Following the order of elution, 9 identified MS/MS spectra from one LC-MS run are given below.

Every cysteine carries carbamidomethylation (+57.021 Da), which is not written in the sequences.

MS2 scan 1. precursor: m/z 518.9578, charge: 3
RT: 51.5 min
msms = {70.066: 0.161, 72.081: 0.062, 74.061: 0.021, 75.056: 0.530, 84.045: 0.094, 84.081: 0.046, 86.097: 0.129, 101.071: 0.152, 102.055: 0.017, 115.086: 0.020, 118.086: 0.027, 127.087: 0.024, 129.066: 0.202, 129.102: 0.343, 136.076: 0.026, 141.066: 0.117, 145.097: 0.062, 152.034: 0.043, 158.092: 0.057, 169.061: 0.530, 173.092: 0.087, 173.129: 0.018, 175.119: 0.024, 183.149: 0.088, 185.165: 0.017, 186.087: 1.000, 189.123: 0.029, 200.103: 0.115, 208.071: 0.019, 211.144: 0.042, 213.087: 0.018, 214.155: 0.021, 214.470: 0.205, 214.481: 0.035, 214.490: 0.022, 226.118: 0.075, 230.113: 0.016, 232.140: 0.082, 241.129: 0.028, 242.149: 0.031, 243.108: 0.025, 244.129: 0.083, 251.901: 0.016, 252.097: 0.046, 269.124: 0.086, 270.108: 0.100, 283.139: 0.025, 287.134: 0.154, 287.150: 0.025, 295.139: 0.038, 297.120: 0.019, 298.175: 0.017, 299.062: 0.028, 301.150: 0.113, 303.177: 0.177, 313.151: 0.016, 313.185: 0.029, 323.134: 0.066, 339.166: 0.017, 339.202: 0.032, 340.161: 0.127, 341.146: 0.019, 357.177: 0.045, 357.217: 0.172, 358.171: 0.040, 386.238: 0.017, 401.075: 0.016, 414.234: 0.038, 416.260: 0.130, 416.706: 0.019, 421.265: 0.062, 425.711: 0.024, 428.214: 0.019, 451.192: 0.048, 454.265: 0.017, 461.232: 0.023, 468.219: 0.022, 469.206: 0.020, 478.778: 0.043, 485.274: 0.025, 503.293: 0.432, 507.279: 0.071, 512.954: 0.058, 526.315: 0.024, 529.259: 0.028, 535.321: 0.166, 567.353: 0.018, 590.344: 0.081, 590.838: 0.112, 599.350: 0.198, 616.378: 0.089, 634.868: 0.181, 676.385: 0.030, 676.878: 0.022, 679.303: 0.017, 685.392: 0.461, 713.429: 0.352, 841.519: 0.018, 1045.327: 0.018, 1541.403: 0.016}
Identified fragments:
175.119: y1 +R
232.140: y2 +G
303.177: y3 +A
416.260: y4 +L
503.293: y5 +S
616.378: y6 +I
713.429: y7 +P
357.217: y7^2
841.519: y8 +K
421.265: y8^2
478.778: y9^2 +D
535.321: y10^2 +L
599.350: y11^2 +Q
634.868: y12^2 +A
685.392: y13^2 +T
186.087: b2 +GQ
287.134: b3 +T
358.171: b4 +A
526.315: y10-H2O^2
590.344: y11-H2O^2
590.838: y11-NH3^2
676.385: y13-H2O^2
676.878: y13-NH3^2
169.061: b2-NH3
269.124: b3-H2O
270.108: b3-NH3
340.161: b4-H2O
341.146: b4-NH3
468.219: b5-H2O
469.206: b5-NH3
158.092: a2
512.954: precursor-H2O^3
129.066: AG internal
145.097: TA-CO internal
173.092: TA internal
183.149: PI-CO internal
200.103: AQ internal
211.144: PI internal
214.155: QL-CO internal
230.113: QT internal
242.149: QL internal
244.129: DK internal
283.139: QTA-H2O internal
298.175: PIS internal
301.150: QTA internal
313.185: AQL internal
357.177: QLD internal
414.234: TAQL internal
428.214: AQLD internal
454.265: LDKP internal
485.274: QLDK internal
70.066: P immonium
74.061: T immonium
84.045: Q-NH3 immonium
84.081: K-NH3 immonium
86.097: L/I immonium
101.071: Q immonium
Sequence: GQTAQLDKPISLAGR
Match confidence: confident
Calculated mass: 1553.8526 Da

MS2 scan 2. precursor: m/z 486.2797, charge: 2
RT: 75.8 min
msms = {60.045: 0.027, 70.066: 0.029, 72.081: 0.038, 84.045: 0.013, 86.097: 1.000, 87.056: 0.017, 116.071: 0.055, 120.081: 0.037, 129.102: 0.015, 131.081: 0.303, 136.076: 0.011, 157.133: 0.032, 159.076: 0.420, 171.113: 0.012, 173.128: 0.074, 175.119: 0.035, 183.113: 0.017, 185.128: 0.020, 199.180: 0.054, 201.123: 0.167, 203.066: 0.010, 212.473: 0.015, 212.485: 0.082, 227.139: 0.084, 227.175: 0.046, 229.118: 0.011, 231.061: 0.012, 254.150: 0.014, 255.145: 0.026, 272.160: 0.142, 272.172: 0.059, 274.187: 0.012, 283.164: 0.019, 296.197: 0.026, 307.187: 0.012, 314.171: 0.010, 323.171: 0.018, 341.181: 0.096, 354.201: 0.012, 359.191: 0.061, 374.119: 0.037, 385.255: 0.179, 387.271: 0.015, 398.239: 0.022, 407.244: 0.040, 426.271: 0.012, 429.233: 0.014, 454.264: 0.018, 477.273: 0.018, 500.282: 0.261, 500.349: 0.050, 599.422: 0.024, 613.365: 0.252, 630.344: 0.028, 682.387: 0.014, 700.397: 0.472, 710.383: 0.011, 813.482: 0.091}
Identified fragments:
175.119: y1 +R
272.172: y2 +P
385.255: y3 +L
500.282: y4 +D
613.365: y5 +L
307.187: y5^2
813.482: y7 +LS
407.244: y7^2
159.076: b2 +SA
272.160: b3 +L
359.191: b4 +S
255.145: y2-NH3
398.239: y7-H2O^2
254.150: b3-H2O
341.181: b4-H2O
454.264: b5-H2O
60.045: a1
131.081: a2
477.273: precursor-H2O^2
157.133: AL-CO internal
173.128: LS-CO internal
183.113: LS-H2O internal
185.128: AL internal
201.123: LS internal
229.118: LD internal
429.233: LSLD internal
70.066: P immonium
86.097: L/I immonium
Sequence: SALSLDLPR
Match confidence: confident
Calculated mass: 970.5447 Da

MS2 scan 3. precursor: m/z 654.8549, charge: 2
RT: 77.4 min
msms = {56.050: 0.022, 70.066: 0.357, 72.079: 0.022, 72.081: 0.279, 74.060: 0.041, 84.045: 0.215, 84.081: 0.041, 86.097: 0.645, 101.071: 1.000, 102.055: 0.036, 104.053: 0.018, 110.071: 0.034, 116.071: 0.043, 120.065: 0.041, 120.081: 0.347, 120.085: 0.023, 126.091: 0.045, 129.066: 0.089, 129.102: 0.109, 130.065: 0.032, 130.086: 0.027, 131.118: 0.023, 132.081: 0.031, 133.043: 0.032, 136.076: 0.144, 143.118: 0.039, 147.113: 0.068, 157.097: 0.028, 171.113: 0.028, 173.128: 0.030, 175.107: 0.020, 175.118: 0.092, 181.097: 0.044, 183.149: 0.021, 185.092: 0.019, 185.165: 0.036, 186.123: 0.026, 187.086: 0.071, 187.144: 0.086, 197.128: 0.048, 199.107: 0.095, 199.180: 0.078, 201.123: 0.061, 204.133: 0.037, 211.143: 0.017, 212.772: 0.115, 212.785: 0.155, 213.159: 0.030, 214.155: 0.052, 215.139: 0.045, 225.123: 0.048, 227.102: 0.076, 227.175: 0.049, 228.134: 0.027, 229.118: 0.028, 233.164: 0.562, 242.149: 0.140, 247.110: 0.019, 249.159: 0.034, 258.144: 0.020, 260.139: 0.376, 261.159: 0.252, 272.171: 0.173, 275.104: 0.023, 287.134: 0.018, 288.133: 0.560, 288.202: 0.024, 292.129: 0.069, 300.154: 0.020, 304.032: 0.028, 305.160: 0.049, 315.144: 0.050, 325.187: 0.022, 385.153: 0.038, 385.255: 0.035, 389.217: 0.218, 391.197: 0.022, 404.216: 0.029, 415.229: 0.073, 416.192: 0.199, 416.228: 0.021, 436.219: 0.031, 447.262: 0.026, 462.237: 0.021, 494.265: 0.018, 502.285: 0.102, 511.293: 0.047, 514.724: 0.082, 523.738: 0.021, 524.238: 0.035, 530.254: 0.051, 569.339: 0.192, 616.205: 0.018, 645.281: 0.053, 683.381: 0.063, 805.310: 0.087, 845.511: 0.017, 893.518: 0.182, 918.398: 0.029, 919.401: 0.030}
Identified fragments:
175.118: y1 +R
288.202: y2 +L
385.255: y3 +P
569.339: y5 +PS
683.381: y6 +N
893.518: y8 +PI
447.262: y8^2
511.293: y9^2 +Q
288.133: b2 +TW
416.192: b3 +Q
502.285: y9-H2O^2
74.060: a1
260.139: a2
325.187: PIN internal
70.066: P immonium
84.045: Q-NH3 immonium
86.097: L/I immonium
101.071: Q immonium
Sequence: TWQPINPSPLR
Match confidence: confident
Calculated mass: 1307.6986 Da

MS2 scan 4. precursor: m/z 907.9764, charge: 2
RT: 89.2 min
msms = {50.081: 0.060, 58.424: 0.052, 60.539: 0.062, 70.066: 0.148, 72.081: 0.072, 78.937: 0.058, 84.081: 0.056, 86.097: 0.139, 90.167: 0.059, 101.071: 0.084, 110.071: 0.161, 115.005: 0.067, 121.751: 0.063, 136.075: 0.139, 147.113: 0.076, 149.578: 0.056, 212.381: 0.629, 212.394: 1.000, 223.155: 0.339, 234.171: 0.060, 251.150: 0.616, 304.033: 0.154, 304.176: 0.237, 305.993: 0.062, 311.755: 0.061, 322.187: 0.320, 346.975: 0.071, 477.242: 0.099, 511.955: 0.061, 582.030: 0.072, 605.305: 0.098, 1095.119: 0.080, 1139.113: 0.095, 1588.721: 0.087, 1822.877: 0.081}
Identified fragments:
147.113: y1 +K
477.242: y4 +SWG
251.150: b2 +HI
322.187: b3 +A
605.305: b6 +PAD
304.176: b3-H2O
223.155: a2
70.066: P immonium
84.081: K-NH3 immonium
86.097: L/I immonium
110.071: H immonium
Sequence: HIAPADTLPPIPDSWGK
Match confidence: fairly confident
Calculated mass: 1813.9363 Da

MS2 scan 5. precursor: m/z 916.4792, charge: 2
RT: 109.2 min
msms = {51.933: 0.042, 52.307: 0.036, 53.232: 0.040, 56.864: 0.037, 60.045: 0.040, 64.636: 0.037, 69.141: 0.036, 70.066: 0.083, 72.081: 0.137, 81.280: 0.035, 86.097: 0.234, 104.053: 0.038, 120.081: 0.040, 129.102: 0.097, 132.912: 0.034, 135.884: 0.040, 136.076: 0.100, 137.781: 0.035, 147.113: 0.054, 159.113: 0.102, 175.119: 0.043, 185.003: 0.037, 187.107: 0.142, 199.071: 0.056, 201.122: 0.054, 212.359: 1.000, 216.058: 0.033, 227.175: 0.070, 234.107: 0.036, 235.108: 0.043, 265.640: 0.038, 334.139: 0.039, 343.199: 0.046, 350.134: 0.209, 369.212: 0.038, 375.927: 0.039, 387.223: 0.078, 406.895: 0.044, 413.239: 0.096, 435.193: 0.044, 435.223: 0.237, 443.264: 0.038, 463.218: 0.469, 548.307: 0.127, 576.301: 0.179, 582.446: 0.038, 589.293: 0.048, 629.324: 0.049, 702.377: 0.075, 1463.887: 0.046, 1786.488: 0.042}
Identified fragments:
147.113: y1 +K
235.108: b2 +YA
350.134: b3 +D
463.218: b4 +I
576.301: b5 +I
129.102: y1-H2O
435.223: a4
548.307: a5
413.239: ADII internal
70.066: P immonium
72.081: V immonium
86.097: L/I immonium
136.076: Y immonium
Sequence: YADIIPGVNDTADNLLK
Match confidence: fairly confident
Calculated mass: 1830.9363 Da

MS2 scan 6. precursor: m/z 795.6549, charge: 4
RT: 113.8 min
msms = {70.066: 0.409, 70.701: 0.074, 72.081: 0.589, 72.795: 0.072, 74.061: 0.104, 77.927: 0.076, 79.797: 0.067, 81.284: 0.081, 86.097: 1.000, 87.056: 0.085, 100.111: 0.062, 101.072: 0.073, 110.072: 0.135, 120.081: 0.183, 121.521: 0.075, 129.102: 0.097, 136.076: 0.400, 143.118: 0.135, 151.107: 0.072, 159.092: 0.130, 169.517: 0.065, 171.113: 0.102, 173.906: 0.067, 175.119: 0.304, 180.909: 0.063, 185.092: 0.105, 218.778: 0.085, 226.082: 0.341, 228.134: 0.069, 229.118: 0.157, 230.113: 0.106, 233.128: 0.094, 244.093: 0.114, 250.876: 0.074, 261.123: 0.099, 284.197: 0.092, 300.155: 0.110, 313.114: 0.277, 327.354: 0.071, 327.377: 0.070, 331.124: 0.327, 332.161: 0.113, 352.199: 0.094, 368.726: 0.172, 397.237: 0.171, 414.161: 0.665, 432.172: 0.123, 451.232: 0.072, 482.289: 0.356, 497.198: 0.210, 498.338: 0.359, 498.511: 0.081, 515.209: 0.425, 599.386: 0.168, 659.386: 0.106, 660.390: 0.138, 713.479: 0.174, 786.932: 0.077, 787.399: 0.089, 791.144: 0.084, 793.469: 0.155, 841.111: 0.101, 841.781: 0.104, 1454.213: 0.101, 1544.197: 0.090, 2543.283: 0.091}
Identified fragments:
175.119: y1 +R
498.338: y4 +PLI
599.386: y5 +T
368.726: y6^2 +H
793.469: y7 +G
397.237: y7^2
482.289: y9^2 +AV
244.093: b2 +(+42.01)-SN
331.124: b3 +S
432.172: b4 +T
226.082: b2-H2O
313.114: b3-H2O
414.161: b4-H2O
515.209: b5-H2O
791.144: precursor-H2O^4
143.118: AV-CO internal
171.113: AV internal
228.134: AVG internal
229.118: LD internal
230.113: TQ internal
300.155: ALD internal
70.066: P immonium
72.081: V immonium
74.061: T immonium
86.097: L/I immonium
87.056: N immonium
101.072: Q immonium
110.072: H immonium
159.092: W immonium
Sequence: (+42.01)-SNSTTQPQHHWQGVLSSALDAVGHTPLIR
Match confidence: fairly confident
Calculated mass: 3178.5908 Da

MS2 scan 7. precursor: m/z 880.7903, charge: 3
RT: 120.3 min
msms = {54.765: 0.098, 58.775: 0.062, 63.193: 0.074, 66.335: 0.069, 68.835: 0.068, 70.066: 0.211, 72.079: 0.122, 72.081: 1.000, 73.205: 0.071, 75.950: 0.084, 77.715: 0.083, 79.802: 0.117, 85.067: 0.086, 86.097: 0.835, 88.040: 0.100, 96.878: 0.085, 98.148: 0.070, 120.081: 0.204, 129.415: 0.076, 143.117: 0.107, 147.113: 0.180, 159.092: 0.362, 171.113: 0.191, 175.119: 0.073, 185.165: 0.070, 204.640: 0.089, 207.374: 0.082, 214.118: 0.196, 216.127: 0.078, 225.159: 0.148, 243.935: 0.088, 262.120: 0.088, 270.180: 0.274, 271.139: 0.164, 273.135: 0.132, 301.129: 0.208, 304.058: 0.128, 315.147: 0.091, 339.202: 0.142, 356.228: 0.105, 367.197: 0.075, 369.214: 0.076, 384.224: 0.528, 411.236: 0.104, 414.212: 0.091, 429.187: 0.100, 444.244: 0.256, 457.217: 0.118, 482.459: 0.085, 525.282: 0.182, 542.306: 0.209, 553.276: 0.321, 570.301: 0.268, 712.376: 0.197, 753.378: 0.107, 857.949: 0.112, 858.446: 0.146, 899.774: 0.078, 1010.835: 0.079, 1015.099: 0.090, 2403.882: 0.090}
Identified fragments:
175.119: y1 +R
857.949: y14^2
171.113: b2 +LG
270.180: b3 +V
384.224: b4 +N
570.301: b5 +W
367.197: b4-NH3
553.276: b5-NH3
143.117: a2
356.228: a4
542.306: a5
214.118: VN internal
262.120: NF internal
271.139: GVN internal
273.135: NW-CO internal
301.129: NW internal
315.147: WQ internal
429.187: NWQ internal
457.217: GVNW internal
70.066: P immonium
72.081: V immonium
86.097: L/I immonium
88.040: D immonium
120.081: F immonium
159.092: W immonium
858.446: y14^2 iso1
Sequence: LGVNWQDLPINRPICPVMTNFR
Match confidence: fairly confident
Calculated mass: 2639.3465 Da

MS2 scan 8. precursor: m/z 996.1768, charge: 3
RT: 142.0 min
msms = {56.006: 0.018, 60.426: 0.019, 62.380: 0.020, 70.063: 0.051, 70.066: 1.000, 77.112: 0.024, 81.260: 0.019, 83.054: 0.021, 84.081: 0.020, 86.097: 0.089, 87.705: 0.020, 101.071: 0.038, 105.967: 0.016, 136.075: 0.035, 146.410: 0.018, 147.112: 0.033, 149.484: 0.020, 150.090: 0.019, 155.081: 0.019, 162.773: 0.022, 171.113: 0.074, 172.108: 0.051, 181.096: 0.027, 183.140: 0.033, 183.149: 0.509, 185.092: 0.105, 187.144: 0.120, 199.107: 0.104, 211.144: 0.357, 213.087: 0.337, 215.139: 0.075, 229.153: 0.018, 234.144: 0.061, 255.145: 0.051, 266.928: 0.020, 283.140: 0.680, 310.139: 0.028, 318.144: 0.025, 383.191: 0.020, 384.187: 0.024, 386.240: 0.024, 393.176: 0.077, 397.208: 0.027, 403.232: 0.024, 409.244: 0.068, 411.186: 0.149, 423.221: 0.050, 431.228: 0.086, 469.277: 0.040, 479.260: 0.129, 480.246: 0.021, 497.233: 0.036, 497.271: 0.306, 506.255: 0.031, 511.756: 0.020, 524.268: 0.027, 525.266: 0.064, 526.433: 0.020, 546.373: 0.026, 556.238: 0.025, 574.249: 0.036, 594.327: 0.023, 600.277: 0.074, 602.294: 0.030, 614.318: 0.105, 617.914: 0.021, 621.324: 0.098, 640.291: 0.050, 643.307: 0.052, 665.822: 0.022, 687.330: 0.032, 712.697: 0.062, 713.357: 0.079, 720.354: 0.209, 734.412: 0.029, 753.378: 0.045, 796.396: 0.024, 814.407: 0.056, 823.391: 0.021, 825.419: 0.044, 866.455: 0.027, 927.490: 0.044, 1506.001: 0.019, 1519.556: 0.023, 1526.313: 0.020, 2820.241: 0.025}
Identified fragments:
147.112: y1 +K
234.144: y2 +S
397.208: y3 +Y
199.107: y3^2
525.266: y4 +Q
640.291: y5 +D
753.378: y6 +L
866.455: y7 +I
614.318: y10^2 +PTY
720.354: y12^2 +PD
825.419: y14^2 +PI
215.139: b2 +TL
497.271: b5 +PGQ
594.327: b6 +P
814.407: b8 +GY
927.490: b9 +I
506.255: y8-H2O^2
479.260: b5-H2O
480.246: b5-NH3
796.396: b8-H2O
187.144: a2
469.277: a5
155.081: PG internal
183.149: LP-CO internal
185.092: PD-CO internal
211.144: LP internal
213.087: PD internal
283.140: PGQ internal
310.139: PDP internal
318.144: PGY internal
409.244: PTPI internal
411.186: PDPT internal
423.221: IPDP internal
431.228: PGYI internal
574.249: PDPTY internal
600.277: PGQPGY internal
621.324: PDPTPI internal
643.307: PGYIPD internal
687.330: PDPTYI internal
70.066: P immonium
84.081: K-NH3 immonium
86.097: L/I immonium
101.071: Q immonium
136.075: Y immonium
Sequence: TLPGQPGYIPDPTPIPDPTYILDQYSK
Match confidence: confident
Calculated mass: 2985.5012 Da

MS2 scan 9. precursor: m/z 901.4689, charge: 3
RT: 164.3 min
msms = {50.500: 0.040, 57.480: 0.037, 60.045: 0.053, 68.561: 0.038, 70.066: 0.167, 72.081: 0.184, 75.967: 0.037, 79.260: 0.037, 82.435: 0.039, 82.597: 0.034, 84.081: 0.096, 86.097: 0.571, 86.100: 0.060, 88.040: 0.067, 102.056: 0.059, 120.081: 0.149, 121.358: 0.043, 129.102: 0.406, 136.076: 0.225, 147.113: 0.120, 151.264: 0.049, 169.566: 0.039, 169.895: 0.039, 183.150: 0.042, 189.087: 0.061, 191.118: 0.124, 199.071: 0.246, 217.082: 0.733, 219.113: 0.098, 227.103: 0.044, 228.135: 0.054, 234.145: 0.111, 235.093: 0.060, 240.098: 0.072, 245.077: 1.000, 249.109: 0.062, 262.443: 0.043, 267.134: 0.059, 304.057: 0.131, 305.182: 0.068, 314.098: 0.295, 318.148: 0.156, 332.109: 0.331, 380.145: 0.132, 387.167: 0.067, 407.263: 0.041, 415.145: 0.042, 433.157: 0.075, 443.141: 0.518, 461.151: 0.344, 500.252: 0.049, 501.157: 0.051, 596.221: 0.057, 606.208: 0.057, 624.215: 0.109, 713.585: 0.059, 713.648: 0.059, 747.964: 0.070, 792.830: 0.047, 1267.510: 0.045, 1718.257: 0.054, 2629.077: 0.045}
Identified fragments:
147.113: y1 +K
234.145: y2 +S
747.964: y14^2
245.077: b2 +DE
332.109: b3 +S
461.151: b4 +E
624.215: b5 +Y
129.102: y1-H2O
314.098: b3-H2O
443.141: b4-H2O
606.208: b5-H2O
88.040: a1
217.082: a2
433.157: a4
596.221: a5
228.135: QV internal
380.145: SEY internal
60.045: S immonium
70.066: P immonium
72.081: V immonium
84.081: K-NH3 immonium
86.097: L/I immonium
102.056: E immonium
136.076: Y immonium
Sequence: DESEYGNDAQVGLKPLIEVALNISK
Match confidence: fairly confident
Calculated mass: 2701.3810 Da

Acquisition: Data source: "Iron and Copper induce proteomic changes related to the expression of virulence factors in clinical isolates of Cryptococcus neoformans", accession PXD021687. The specimen is from Cryptococcus neoformans VNI. The study asks how combined iron and copper exposure changes the cytoplasmic proteome of two clinical isolates of Cryptococcus neoformans var. grubii VNI with high and low pathogenicity. Each isolate was grown in minimal medium with or without 50 µM iron plus 500 µM copper, in four biological replicates, and the conditions were compared by label-free quantitative proteomics. Sample conditions: strain: clinical isolate 2807 (VNI); material: cytoplasmic protein extract of yeast cells; medium: minimal medium. The digesting enzyme was trypsin. These spectra were measured on Q Exactive HF.